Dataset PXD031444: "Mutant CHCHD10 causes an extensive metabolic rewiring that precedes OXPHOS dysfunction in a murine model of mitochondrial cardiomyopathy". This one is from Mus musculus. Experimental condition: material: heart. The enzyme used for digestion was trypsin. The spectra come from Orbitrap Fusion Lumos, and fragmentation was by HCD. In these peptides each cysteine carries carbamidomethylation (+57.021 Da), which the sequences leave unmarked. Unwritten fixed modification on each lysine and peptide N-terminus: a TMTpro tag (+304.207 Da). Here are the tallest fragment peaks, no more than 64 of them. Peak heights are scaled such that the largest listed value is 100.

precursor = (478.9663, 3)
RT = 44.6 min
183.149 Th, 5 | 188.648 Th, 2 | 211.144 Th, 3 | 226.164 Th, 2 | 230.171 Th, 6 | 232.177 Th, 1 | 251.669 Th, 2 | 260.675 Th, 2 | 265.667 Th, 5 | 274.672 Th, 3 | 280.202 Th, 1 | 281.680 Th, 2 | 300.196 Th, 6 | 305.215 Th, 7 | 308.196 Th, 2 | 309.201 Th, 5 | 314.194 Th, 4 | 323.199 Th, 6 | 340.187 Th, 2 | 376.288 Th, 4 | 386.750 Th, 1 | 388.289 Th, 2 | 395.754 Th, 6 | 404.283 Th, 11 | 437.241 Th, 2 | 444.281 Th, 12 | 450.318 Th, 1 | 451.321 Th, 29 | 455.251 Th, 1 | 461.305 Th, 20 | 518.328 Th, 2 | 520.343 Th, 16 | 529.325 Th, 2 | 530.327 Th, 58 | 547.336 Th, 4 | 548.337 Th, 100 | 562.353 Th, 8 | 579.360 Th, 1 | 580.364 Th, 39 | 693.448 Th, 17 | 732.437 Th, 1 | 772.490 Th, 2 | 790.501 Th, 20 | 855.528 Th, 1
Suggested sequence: VGSPPLEK [99%]
Elemental formula: C53[13C]14H113N11[15N]4O18
Theoretical neutral mass: 1433.8739 Da
Explained intensity: 86%
Bond coverage: 7 of 7
Source protein: Trifunctional enzyme subunit beta, mitochondrial (Hadhb, Q99JY0)
Precursor neutral mass: 1433.877 Da
Residues the ladder does not order: none
Identified fragments:
- 183.149: internal PL-CO
- 211.144: internal PL
- 226.164: y1(2+)
- 281.680: y2-H2O(2+)
- 305.215: cleaved tag
- 308.196: internal PPL
- 340.187: internal PLE
- 376.288: a1
- 386.750: y4-H2O(2+)
- 395.754: y4(2+)
- 404.283: b1
- 437.241: internal PPLE
- 444.281: y5(2+)
- 451.321: y1
- 461.305: b2
- 520.343: a3
- 530.327: b3-H2O
- 548.337: b3
- 562.353: y2-H2O
- 580.364: y2
- 693.448: y3
- 772.490: y4-H2O
- 790.501: y4
- 855.528: b6